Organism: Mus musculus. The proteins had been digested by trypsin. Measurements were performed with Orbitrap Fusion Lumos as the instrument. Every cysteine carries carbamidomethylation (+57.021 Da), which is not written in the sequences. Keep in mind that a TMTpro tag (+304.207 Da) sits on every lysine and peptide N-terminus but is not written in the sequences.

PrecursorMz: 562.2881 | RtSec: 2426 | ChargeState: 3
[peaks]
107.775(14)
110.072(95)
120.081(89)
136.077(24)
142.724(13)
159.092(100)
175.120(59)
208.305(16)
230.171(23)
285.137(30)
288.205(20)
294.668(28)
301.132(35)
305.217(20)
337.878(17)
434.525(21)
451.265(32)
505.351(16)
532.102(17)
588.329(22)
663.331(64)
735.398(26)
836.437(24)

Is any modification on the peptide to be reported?
No, there is none to report.

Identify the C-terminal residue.
R, arginine.

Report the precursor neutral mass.
Take the m/z, subtract 1.00728, multiply what remains by 3, and you get 1683.842 Da.

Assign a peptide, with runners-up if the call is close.
#1 QDDWTFHYLR (confidence 0.99)

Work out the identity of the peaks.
[(159.09, "imm W"), (110.07, "imm H"), (120.08, "imm F"), (663.33, "b3"), (175.12, "y1"), (301.13, "HY internal"), (451.27, "y3"), (285.14, "FH internal"), (294.67, "y4(2+)"), (735.40, "y5"), (136.08, "imm Y"), (588.33, "y4"), (288.21, "y2"), (305.22, "whole tag")]

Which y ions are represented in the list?
y1, y2, y3, y4 and y5.

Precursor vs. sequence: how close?
+5.6 ppm, based on a calculated m/z of 562.2849.